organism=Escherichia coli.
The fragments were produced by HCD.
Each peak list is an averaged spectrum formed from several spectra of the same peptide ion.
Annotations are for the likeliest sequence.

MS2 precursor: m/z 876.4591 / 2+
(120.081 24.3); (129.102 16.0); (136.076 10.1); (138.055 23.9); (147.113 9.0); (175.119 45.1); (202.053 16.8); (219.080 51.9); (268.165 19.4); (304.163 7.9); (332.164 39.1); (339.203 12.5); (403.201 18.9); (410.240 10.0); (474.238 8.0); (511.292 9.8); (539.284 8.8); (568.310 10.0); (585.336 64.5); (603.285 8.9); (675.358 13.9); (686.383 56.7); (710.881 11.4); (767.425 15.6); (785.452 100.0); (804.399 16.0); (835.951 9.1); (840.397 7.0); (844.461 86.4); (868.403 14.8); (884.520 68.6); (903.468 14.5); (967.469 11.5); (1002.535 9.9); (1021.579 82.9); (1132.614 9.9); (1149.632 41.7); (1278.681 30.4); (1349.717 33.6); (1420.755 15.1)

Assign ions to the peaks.
y_1 at 175.119; b_2 at 219.080; b_3-CH4SO at 268.165; y_2 at 304.163; b_3 at 332.164; b_4-CH4SO at 339.203; b_4 at 403.201; b_5-CH4SO at 410.240; b_5 at 474.238; y_9++ at 511.292; b_6-CH4SO at 539.284; y_5-NH3 at 568.310; y_5 at 585.336; b_6 at 603.285; y_12++ at 675.358; y_6 at 686.383; y_13++ at 710.881; y_14++ at 767.425; y_7 at 785.452; b_8-CH4SO at 804.399; a_8 at 840.397; precursor-CH4SO++ at 844.461; b_8 at 868.403; y_8 at 884.520; b_9-CH4SO at 903.468; b_9 at 967.469; b_10-CH4SO at 1002.535; y_9 at 1021.579; y_10-NH3 at 1132.614; y_10 at 1149.632; y_11 at 1278.681; y_12 at 1349.717; y_13 at 1420.755

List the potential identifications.
AM(ox)LAAEQHVVTPALER [0.99]

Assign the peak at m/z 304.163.
m/z 304.163 represents y_2, namely the last 2 residues (ER), charge 1+.

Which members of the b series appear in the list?
b2, b3, b4, b5, b6, b8 and b9.

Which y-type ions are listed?
y1, y2, y5, y6, y7, y8, y9, y10, y11, y12, y13 and y14.

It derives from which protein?
Glycerol dehydrogenase (gldA, P0A9S5), residues 217 to 232.